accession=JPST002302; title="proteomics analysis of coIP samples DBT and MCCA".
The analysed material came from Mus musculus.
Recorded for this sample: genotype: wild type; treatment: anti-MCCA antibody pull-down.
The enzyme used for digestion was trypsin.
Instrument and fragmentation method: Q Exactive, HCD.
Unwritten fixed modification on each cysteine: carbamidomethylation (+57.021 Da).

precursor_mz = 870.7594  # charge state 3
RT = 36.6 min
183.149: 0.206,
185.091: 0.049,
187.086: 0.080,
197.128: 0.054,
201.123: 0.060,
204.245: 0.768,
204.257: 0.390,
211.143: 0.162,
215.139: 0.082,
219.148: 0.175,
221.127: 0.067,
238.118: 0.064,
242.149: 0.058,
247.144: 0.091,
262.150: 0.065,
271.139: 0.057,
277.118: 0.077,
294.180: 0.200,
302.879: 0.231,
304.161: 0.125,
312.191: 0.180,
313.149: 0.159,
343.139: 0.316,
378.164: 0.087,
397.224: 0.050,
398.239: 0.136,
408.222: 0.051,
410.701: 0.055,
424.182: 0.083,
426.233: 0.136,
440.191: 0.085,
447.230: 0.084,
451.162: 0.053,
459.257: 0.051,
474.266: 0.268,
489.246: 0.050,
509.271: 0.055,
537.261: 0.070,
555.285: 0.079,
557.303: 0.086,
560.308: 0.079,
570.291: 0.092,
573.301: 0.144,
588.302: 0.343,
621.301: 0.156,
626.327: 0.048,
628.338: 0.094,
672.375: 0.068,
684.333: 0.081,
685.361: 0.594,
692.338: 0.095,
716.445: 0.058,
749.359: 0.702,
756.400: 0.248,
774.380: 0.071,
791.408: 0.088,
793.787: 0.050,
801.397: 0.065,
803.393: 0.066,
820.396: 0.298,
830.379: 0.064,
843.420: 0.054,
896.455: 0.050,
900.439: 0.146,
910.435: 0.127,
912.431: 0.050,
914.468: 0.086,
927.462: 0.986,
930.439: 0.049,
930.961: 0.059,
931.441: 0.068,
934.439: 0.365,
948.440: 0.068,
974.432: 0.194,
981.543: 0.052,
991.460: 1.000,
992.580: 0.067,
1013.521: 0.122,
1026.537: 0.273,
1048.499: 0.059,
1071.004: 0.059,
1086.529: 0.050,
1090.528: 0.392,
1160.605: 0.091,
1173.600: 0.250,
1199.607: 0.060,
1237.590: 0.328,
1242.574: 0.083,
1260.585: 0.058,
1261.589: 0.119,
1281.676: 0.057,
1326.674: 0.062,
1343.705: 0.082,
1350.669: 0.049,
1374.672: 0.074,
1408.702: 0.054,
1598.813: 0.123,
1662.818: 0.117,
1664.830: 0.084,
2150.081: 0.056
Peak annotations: 242.15 is internal-AGI, 271.14 is internal-VGN, 294.18 is internal-PLT-H2O, 304.16 is y(2), 312.19 is internal-PLT, 313.15 is internal-PSAG, 343.14 is b(3)-H2O, 378.16 is internal-TFE, 397.22 is internal-WPL, 410.70 is y(8)++, 426.23 is internal-PSAGI, 440.19 is b(4)-H2O, 459.26 is internal-PLTF, 474.27 is y(4), 557.30 is y(5)-CH4SO, 573.30 is internal-PSAGIF, 588.30 is internal-PLTFE, 621.30 is y(5), 628.34 is y(6)-CH4SO, 685.36 is y(7)-CH4SO, 692.34 is y(6), 749.36 is y(7), 756.40 is y(8)-CH4SO, 774.38 is y(16)-H2O++, 801.40 is b(7)-H2O, 820.40 is y(8), 927.46 is y(10)-CH4SO, 930.44 is b(8)-H2O, 934.44 is y(9), 948.44 is b(8), 974.43 is y(10)-NH3, 991.46 is y(10), 1090.53 is y(11), 1173.60 is y(12)-CH4SO, 1237.59 is y(12), 1242.57 is b(12)-H2O, 1260.59 is b(12), 1343.71 is y(14)-CH4SO, 1350.67 is y(13), 1598.81 is y(17)-CH4SO, 1662.82 is y(17)
Best candidate: SSWPLTFEPSAGIFVGNAGAM[Oxidation]GLER
P(correct): 99%
Other possibilities: n/a
Theoretical neutral mass: 2609.2584 Da; Precursor error: -0.8 ppm; Intensity explained: 60%; Backbone bonds with an ion: 12 of 24; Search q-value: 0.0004; Protein: Collagen alpha-1(XV) chain (Col15a1, O35206); Precursor neutral mass: 2609.256 Da; Order not shown by the fragments: S1-E8, P9-G12, G22-L23, E24-R25